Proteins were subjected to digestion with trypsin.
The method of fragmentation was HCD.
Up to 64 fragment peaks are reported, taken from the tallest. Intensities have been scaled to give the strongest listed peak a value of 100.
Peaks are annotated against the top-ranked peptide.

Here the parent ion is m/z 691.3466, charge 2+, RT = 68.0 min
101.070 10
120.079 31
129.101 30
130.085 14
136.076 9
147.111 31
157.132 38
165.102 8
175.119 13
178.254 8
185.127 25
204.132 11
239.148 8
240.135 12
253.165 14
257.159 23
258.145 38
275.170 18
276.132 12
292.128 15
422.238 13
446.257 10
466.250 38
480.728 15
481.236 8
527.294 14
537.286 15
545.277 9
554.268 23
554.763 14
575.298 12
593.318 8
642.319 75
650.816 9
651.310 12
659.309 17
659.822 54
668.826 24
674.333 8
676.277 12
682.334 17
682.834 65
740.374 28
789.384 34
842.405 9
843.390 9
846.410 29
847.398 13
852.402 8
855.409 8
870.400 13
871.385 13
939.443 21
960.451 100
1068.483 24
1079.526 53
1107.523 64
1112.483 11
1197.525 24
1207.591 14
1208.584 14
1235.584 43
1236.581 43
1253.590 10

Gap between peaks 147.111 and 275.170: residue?
The gap amounts to 128.059; the matching residue is glutamine (Q) at residue mass 128.059.

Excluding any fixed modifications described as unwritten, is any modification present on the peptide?
The answer is no.

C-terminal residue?
Lysine, K.

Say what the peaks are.
101.070  Imm-Q
120.079  Imm-F
129.101  y1-H2O
130.085  y1-NH3
147.111  y1
253.165  b2-NH3
257.159  y2-H2O
258.145  y2-NH3
275.170  y2
276.132  int FQ
422.238  y3
480.728  b8^2
527.294  b4
554.268  b9^2
642.319  b5
682.334  prec-H2O^2
682.834  prec-NH3^2
740.374  y6
789.384  b6
846.410  b7
855.409  y7
960.451  b8
1079.526  a9
1107.523  b9
1112.483  y9
1207.591  a10
1235.584  b10
1236.581  b10 isotope

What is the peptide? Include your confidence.
IREQDFGNFQK
Posterior probability: 0.99
Probably co-isolated: ALEESNYELEGK, charge 2, m/z 691.33; its peaks: b2 185.127, y2 204.132, y4 446.257, y5 575.298, y8 939.443, y9 1068.483, y10 1197.525